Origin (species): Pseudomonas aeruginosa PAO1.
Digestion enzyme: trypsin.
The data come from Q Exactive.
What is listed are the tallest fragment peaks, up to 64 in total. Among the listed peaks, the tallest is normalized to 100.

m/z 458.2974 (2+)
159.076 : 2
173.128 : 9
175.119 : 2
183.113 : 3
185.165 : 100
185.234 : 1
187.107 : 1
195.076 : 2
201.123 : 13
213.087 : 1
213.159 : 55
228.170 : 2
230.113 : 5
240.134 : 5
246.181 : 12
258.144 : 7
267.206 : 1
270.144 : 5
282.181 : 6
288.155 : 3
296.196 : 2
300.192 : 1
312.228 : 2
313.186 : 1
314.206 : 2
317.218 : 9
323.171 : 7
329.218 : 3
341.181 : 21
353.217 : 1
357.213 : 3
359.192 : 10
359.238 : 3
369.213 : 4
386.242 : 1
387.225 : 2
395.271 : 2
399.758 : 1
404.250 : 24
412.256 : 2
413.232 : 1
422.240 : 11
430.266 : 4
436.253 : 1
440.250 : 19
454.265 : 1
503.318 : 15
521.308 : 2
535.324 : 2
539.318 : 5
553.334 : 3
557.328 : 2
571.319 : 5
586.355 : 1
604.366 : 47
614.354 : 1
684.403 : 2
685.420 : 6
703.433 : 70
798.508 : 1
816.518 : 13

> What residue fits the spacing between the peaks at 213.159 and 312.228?
It works out to 99.069, which fits valine (V) (residue mass 99.068).

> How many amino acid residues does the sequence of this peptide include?
Its length is 9 residues.

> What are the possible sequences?
VLVTVSAVK (confidence 99%)

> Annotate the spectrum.
159.076 -> int(SA), 173.128 -> int(VT-CO), 183.113 -> int(VT-H2O), 185.165 -> a2+, 187.107 -> int(VS), 201.123 -> int(VT), 213.159 -> b2+, 228.170 -> y2-H2O+, 240.134 -> int(VSA-H2O), 246.181 -> y2+, 258.144 -> int(VSA), 270.144 -> int(TVS-H2O), 288.155 -> int(TVS), 296.196 -> int(LVT-H2O), 300.192 -> y3-NH3+, 312.228 -> b3+, 314.206 -> int(LVT), 317.218 -> y3+, 357.213 -> int(VSAV), 359.192 -> int(TVSA), 386.242 -> y4-H2O+, 387.225 -> y4-NH3+, 399.758 -> y8-H2O++, 404.250 -> y4+, 503.318 -> y5+, 586.355 -> y6-H2O+, 604.366 -> y6+, 685.420 -> y7-H2O+, 703.433 -> y7+, 798.508 -> y8-H2O+, 816.518 -> y8+

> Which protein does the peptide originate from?
Large ribosomal subunit protein uL4 (rplD, Q9HWD6), residues 185 to 193.

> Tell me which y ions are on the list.
y2, y3, y4, y5, y6, y7 and y8.